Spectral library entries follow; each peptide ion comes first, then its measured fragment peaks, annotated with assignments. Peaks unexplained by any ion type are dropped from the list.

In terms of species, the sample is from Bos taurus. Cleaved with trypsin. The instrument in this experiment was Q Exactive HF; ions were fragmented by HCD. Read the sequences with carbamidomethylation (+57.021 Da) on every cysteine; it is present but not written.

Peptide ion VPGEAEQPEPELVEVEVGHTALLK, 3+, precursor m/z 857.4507
1633.925 (28) [y15]
1276.606 (36) [b12]
1195.657 (73) [y11]
1163.521 (75) [b11]
1066.631 (47) [y10]
1034.477 (29) [b10]
967.560 (54) [y9]
937.430 (88) [b9]
930.501 (48) [y17 2+]
921.496 (25) [y17-H2O 2+]
838.514 (48) [y8]
817.459 (35) [y15 2+]
739.443 (60) [y7]
711.331 (100) [b7]
533.817 (22) [y10 2+]
340.184 (47) [PEL internal]
286.139 (32) [EVG internal]
260.196 (35) [y2]
197.128 (22) [b2]
169.133 (23) [a2]
147.112 (53) [y1]
Confidence: 95%

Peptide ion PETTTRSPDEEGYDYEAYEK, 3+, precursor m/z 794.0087
1137.469 (32) [y9]
1080.447 (13) [y8]
1077.461 (100) [y18 2+]
1026.939 (20) [y17 2+]
976.409 (8) [y16 2+]
917.386 (24) [y7]
802.362 (25) [y6]
789.830 (12) [b14 2+]
788.005 (40) [p-H2O 3+]
780.816 (8) [b14-H2O 2+]
639.298 (17) [y5]
622.275 (18) [b11 2+]
613.268 (7) [b11-H2O 2+]
557.755 (17) [b10 2+]
510.258 (21) [y4]
493.232 (11) [b9 2+]
439.219 (13) [y3]
328.149 (11) [b3]
276.156 (12) [y2]
258.144 (12) [y2-H2O]
227.103 (65) [b2]
199.108 (64) [a2]
147.113 (12) [y1]
Confidence: 99%

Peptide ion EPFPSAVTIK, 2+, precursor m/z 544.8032
862.502 (26) [y8]
715.434 (100) [y7]
697.424 (5) [y7-H2O]
618.381 (41) [y6]
569.327 (3) [PSAVTI internal]
535.801 (4) [p-H2O 2+]
531.350 (16) [y5]
460.313 (9) [y4]
456.244 (7) [PSAVT internal]
431.755 (12) [y8 2+]
361.244 (15) [y3]
358.221 (95) [y7 2+]
355.198 (6) [PSAV internal]
349.215 (3) [y7-H2O 2+]
260.197 (6) [y2]
256.128 (3) [PSA internal]
245.128 (6) [PF internal]
238.118 (3) [PSA-H2O internal]
227.101 (6) [b2]
217.133 (11) [PF-CO internal]
209.091 (24) [b2-H2O]
201.123 (5) [VT internal]
199.108 (8) [a2]
185.092 (9) [PS internal]
173.128 (6) [VT-CO internal]
157.097 (9) [PS-CO internal]
147.113 (16) [y1]
Confidence: 99%